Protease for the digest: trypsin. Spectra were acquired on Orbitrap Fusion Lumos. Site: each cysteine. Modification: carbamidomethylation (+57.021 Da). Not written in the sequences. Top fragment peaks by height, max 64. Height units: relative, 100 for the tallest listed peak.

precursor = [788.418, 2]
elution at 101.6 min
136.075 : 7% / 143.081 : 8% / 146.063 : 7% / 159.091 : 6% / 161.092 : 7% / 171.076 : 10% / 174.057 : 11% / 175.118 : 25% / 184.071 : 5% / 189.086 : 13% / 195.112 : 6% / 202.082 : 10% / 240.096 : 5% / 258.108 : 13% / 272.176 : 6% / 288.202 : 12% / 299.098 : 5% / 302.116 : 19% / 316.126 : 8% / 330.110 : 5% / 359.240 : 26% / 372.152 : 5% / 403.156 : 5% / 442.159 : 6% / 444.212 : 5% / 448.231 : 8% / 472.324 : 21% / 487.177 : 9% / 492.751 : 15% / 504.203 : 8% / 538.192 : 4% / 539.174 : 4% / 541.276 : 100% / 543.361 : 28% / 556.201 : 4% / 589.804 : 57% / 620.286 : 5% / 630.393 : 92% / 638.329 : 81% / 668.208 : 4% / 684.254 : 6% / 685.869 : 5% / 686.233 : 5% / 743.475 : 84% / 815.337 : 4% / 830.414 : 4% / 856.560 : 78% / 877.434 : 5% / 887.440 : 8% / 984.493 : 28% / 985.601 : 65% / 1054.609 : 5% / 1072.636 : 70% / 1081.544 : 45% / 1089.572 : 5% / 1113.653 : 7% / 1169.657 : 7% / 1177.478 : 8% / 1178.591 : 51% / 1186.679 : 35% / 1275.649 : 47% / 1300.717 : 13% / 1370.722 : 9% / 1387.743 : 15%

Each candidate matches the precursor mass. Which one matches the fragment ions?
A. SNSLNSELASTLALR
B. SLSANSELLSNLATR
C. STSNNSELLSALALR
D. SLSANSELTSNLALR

STSNNSELLSALALR, listed as C. The b and y ion matches total 5 for A, 1 for B, 15 for C and 4 for D.

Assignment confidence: 99%
Labelled peaks: 161.092 is a2; 171.076 is b2-H2O; 175.118 is y1; 184.071 is int SN-H2O; 189.086 is b2; 202.082 is int SN; 258.108 is b3-H2O; 288.202 is y2; 316.126 is int SNN; 359.240 is y3; 372.152 is b4-H2O; 403.156 is int SNNS; 472.324 is y4; 487.177 is b5-NH3; 504.203 is b5; 543.361 is y5; 630.393 is y6; 685.869 is y13-NH3^2; 743.475 is y7; 856.560 is y8; 985.601 is y9; 1072.636 is y10; 1169.657 is y11-NH3; 1186.679 is y11; 1300.717 is y12; 1370.722 is y13-NH3; 1387.743 is y13